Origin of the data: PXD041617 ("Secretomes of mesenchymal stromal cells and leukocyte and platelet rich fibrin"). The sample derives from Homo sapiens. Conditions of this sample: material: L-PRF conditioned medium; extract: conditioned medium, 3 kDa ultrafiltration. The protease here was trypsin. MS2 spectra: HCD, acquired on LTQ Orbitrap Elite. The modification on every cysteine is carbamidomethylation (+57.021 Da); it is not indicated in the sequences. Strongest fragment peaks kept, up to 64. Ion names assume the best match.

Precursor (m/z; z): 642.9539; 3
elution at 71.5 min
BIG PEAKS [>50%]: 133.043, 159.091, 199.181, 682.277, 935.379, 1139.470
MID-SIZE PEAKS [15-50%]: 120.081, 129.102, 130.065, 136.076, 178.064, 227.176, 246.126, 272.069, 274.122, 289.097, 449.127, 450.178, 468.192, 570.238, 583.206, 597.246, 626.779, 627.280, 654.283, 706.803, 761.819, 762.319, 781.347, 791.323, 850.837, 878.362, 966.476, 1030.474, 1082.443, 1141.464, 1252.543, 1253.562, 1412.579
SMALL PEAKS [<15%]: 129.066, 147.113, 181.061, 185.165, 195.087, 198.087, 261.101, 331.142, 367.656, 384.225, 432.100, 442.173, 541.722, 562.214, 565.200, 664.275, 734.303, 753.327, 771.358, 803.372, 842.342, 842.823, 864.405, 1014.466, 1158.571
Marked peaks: 450.178 is y3 +RCD | 597.246 is y4 +F | 734.303 is y5 +H | 367.656 is y5²⁺ | 791.323 is y6 +G | 878.362 is y7 +S | 935.379 is y8 +G | 468.192 is y8²⁺ | 1082.443 is y9 +F | 541.722 is y9²⁺ | 1139.470 is y10 +G | 570.238 is y10²⁺ | 1252.543 is y11 +L | 626.779 is y11²⁺ | 1412.579 is y12 +C | 706.803 is y12²⁺ | 850.837 is y14²⁺ +CQ | 227.176 is b2 +LL | 761.819 is y13-H2O²⁺ | 762.319 is y13-NH3²⁺ | 771.358 is b6-NH3 | 199.181 is a2 | 195.087 is internal GH | 246.126 is internal LC-CO | 261.101 is internal CQ-CO | 274.122 is internal LC | 289.097 is internal CQ | 331.142 is internal CLG | 449.127 is internal CQC | 562.214 is internal LCQC | 120.081 is immonium F | 133.043 is immonium C(cam) | 627.280 is y11²⁺ M+1
Candidate peptides:
* LLCQCLGFGSGHFRCD (prob. 99%)
PTMs: only the fixed ones
Formula: C81H123N25O24S3
Matched intensity: 62%
Backbone bonds with an ion: 11 of 15
Protein match: Fibronectin (FN1, P02751)
Residues: 2322-2337
Neutral mass: 1925.840 Da
Specificity: one end was not made by the enzyme